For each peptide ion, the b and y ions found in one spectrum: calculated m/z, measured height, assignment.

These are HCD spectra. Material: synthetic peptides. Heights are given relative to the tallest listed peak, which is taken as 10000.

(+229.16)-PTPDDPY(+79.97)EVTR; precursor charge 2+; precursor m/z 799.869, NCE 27
(175.119 800) "y1"
(276.167 500) "y2"
(375.235 500) "y3"
(428.271 1899) "b2"
(640.350 2400) "b4"
(755.377 10000) "b5"
(844.360 9502) "y6"
(959.387 1700) "y7"
(1171.467 900) "y9"
(1224.502 300) "b8"
(1272.514 100) "y10"
(1323.571 300) "b9"
(1424.618 300) "b10"

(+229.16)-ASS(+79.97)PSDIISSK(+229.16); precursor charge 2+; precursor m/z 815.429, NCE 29
(301.207 4199) "b1"
(376.276 4199) "y1"
(388.239 1899) "b2"
(463.308 2100) "y2"
(550.340 3899) "y3"
(555.238 900) "b3"
(663.424 2200) "y4"
(776.508 4399) "y5"
(854.349 1600) "b6"
(891.535 1200) "y6"
(967.434 500) "b7"
(1075.620 10000) "y8"
(1080.518 500) "b8"

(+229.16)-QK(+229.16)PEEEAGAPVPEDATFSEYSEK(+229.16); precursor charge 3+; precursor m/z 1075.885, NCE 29
(358.247 300) "b2 2+"
(376.276 1200) "y1"
(471.295 300) "b4 2+"
(505.318 500) "y2"
(535.816 400) "b5 2+"
(592.350 1500) "y3"
(600.337 800) "b6 2+"
(635.856 900) "b7 2+"
(664.367 3501) "b8 2+"
(699.885 10000) "b9 2+"
(715.487 800) "b2"
(748.411 2300) "b10 2+"
(755.414 2000) "y4"
(797.946 5698) "b11 2+"
(816.386 3000) "y12 2+"
(884.456 1100) "y5"
(910.993 200) "b13 2+"
(914.446 500) "y14 2+"
(968.507 1000) "b14 2+"
(971.488 2500) "y6"
(1004.025 500) "b15 2+"
(1054.549 400) "b16 2+"
(1118.557 1801) "y7"
(1128.083 200) "b17 2+"
(1199.667 600) "b6"
(1219.604 1500) "y8"
(1270.704 700) "b7"
(1290.641 1300) "y9"
(1327.726 1100) "b8"
(1398.763 3899) "b9"
(1405.668 800) "y10"
(1495.816 300) "b10"
(1594.884 2000) "b11"
(1631.764 4099) "y12"
(1827.885 1000) "y14"

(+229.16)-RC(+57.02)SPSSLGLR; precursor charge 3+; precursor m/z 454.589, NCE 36
(175.119 8101) "y1"
(193.639 1801) "b1 2+"
(229.658 200) "y4 2+"
(273.655 1500) "b2 2+"
(288.203 500) "y2"
(317.171 1600) "b3 2+"
(345.224 4199) "y3"
(365.216 900) "y7 2+"
(386.271 800) "b1"
(409.213 1300) "b5 2+"
(452.729 4500) "b6 2+"
(458.309 2700) "y4"
(509.271 2200) "b7 2+"
(537.782 10000) "b8 2+"
(545.341 5298) "y5"
(594.324 1700) "b9 2+"
(632.373 5801) "y6"
(729.425 5498) "y7"
(816.457 1700) "y8"
(904.451 700) "b6"
(976.488 1100) "y9"
(1017.535 100) "b7"
(1074.556 1500) "b8"

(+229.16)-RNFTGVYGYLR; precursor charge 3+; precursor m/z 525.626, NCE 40
(175.119 10000) "y1"
(193.639 1300) "b1 2+"
(250.661 1500) "b2 2+"
(288.203 800) "y2"
(324.195 500) "b3 2+"
(374.719 400) "b4 2+"
(385.713 700) "y6 2+"
(403.230 2400) "b5 2+"
(451.266 900) "y3"
(452.764 2400) "b6 2+"
(508.288 6001) "y4"
(534.295 1801) "b7 2+"
(562.806 4299) "b8 2+"
(671.351 6299) "y5"
(700.880 600) "b10 2+"
(770.420 1500) "y6"
(805.452 1500) "b5"
(827.441 2400) "y7"
(904.520 900) "b6"
(928.489 800) "y8"
(1075.557 600) "y9"
(1124.605 600) "b8"

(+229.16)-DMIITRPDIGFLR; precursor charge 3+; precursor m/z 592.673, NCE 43
(175.119 8799) "y1"
(288.203 700) "y2"
(345.197 4600) "b1"
(409.232 300) "y7 2+"
(435.271 400) "y3"
(476.238 7700) "b2"
(480.281 1300) "b6 2+"
(487.283 300) "y8 2+"
(492.293 2000) "y4"
(528.807 200) "b7 2+"
(537.806 500) "y9 2+"
(586.321 6899) "b8 2+"
(589.322 8799) "b3"
(594.348 400) "y10 2+"
(605.377 10000) "y5"
(642.863 600) "b9 2+"
(650.890 400) "y11 2+"
(671.374 2900) "b10 2+"
(702.406 2900) "b4"
(716.411 2100) "y12 2+"
(720.404 1400) "y6"
(744.908 1000) "b11 2+"
(801.450 600) "b12 2+"
(803.453 600) "b5"
(817.457 4500) "y7"
(1284.718 100) "b9"
(1341.740 100) "b10"

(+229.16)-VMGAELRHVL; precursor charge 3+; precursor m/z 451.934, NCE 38
(132.102 1100) "y1"
(231.170 600) "y2"
(329.239 2300) "b1"
(368.229 300) "y3"
(460.279 1300) "b2"
(493.786 10000) "b7 2+"
(517.301 2900) "b3"
(524.330 900) "y4"
(562.316 3501) "b8 2+"
(588.338 1801) "b4"
(611.850 300) "b9 2+"
(637.414 1000) "y5"
(717.380 2200) "b5"
(766.457 700) "y6"
(830.464 700) "b6"
(894.516 300) "y8"
(986.565 600) "b7"

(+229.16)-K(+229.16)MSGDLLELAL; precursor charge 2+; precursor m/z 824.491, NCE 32
(203.139 300) "y2"
(489.278 2900) "b5 2+"
(545.820 2000) "b6 2+"
(587.428 100) "b1"
(602.362 2800) "b7 2+"
(666.883 10000) "b8 2+"
(723.426 3301) "b9 2+"
(758.944 1200) "b10 2+"
(977.549 200) "b5"
(1090.633 200) "b6"
(1203.717 200) "b7"
(1332.760 200) "b8"